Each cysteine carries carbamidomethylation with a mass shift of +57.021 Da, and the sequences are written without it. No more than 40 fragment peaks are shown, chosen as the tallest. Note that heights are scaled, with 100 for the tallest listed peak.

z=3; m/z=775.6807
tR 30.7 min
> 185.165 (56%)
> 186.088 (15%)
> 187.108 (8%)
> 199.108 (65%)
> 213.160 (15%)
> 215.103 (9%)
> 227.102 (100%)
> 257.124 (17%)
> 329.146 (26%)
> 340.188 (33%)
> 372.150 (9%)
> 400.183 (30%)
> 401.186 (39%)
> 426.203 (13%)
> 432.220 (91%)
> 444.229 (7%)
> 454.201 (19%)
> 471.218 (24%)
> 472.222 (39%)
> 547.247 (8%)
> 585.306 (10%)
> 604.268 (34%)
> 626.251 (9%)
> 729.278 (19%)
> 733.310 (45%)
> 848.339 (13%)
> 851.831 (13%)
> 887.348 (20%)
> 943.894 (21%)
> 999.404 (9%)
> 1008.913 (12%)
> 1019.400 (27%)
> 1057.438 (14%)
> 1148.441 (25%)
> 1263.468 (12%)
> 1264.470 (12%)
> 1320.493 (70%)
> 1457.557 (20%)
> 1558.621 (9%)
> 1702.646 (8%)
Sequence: IVPELAGSTHGDEGNDEGDGAER (secure, 99%)
Modified residues: none
Precursor mass error: +2.1 ppm
Matched intensity: 70%
From protein: Uncharacterized protein (LMXM_08_0960, E9AMH0)
Organism: Leishmania mexicana
Peak annotations:
- 185.165: a2
- 199.108: internal PE-CO
- 213.160: b2
- 227.102: internal PE
- 340.188: internal PEL
- 432.220: y4
- 547.247: y5
- 604.268: y6
- 729.278: y14^2
- 733.310: y7
- 848.339: y8
- 851.831: y17^2
- 887.348: y18^2
- 943.894: y19^2
- 999.404: y20-H2O^2
- 1019.400: y10
- 1148.441: y11
- 1263.468: y12
- 1264.470: y12 13C
- 1320.493: y13
- 1457.557: y14
- 1702.646: y17

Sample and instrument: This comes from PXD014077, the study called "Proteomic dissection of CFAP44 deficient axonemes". The biological source of the sample is Leishmania mexicana MHOM/GT/2001/U1103. The digest was prepared with trypsin. Fragmentation by HCD; spectra measured on Q Exactive.